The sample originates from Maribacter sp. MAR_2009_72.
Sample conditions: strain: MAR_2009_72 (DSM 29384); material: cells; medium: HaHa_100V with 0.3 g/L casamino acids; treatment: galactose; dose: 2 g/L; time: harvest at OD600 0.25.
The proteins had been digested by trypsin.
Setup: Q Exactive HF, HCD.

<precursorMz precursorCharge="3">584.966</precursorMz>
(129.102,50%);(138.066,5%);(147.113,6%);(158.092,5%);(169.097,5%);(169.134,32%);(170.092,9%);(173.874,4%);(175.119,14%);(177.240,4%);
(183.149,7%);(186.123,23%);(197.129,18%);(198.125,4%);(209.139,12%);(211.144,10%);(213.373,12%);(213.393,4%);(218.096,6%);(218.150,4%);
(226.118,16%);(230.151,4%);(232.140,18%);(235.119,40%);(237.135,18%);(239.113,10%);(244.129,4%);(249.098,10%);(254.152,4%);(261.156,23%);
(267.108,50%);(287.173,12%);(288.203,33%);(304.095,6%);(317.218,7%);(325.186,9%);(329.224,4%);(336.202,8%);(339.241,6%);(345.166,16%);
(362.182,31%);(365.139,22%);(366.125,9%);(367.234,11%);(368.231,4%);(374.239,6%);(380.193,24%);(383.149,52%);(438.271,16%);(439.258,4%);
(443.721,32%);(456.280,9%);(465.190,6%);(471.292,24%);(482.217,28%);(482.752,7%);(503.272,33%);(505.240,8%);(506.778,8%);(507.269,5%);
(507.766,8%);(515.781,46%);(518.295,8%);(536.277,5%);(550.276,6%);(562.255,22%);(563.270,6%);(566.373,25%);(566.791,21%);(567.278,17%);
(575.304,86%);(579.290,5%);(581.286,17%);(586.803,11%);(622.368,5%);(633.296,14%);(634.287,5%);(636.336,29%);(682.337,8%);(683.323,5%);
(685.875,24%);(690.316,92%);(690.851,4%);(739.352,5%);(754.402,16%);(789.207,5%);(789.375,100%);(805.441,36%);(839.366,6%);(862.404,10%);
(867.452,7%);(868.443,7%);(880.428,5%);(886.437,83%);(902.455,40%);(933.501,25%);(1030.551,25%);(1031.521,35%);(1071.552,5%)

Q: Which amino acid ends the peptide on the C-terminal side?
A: Residue: arginine (R).

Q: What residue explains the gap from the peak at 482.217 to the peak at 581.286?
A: A difference of 99.069 is observed; it matches valine (V), residue mass 99.068.

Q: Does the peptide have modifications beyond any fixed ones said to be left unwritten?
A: No reportable modification.

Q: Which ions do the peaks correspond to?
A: 158.092 y1-NH3, 175.119 y1, 218.096 a2, 232.140 y2, 254.152 int PVG, 287.173 int TGK, 325.186 int PVGA, 336.202 int HVV, 365.139 b3-H2O, 366.125 b3-NH3, 383.149 b3, 443.721 y10^2, 465.190 b4-NH3, 482.217 b4, 482.752 b9^2, 503.272 y16^3, 505.240 y5, 507.766 y11^2, 536.277 y12^2, 562.255 y6, 563.270 b5-H2O, 579.290 precursor-NH3^3, 581.286 b5, 586.803 y13^2, 633.296 y7, 636.336 y14^2, 682.337 b6, 685.875 y15^2, 690.316 y8, 739.352 b7, 754.402 y16^2, 789.375 y9, 867.452 b8, 886.437 y10, 1071.552 y12

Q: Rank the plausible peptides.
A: NMHVVTGKPVGAGGSEGR
P(correct): 99%